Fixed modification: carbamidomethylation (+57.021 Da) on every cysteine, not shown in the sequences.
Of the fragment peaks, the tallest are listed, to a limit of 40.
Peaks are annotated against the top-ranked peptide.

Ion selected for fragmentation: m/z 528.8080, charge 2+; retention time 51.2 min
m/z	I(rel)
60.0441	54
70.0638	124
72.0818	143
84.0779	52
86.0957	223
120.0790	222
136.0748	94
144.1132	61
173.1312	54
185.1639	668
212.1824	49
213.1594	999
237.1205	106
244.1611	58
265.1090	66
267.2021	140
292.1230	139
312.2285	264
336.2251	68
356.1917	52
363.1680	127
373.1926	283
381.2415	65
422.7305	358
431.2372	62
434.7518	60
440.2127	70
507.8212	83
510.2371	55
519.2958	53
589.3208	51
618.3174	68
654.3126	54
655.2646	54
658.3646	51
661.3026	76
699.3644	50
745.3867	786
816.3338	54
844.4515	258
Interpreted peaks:
244.1611	y2
519.2958	y4
745.3867	y6
373.1926	y6^2
844.4515	y7
422.7305	y7^2
213.1594	b2
312.2285	b3
185.1639	a2
70.0638	imm(P)
72.0818	imm(V)
86.0957	imm(L/I)
120.0790	imm(F)
Call: VIVPEFQPK, probability 0.95
Modified residues: none
Calculated mass: 1055.6015 Da
Share of listed intensity explained: 70%
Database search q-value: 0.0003
Measured neutral mass: 1055.601 Da

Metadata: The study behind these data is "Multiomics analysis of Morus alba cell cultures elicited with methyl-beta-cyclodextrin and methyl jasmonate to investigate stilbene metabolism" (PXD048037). The sample derives from Morus alba. Conditions of this sample: material: suspension culture cells; extract: total protein, phenol extraction, tryptic digest. Peptides were generated by digestion with trypsin. Fragmentation: CID; instrument: 6550 iFunnel Q-TOF LC/MS.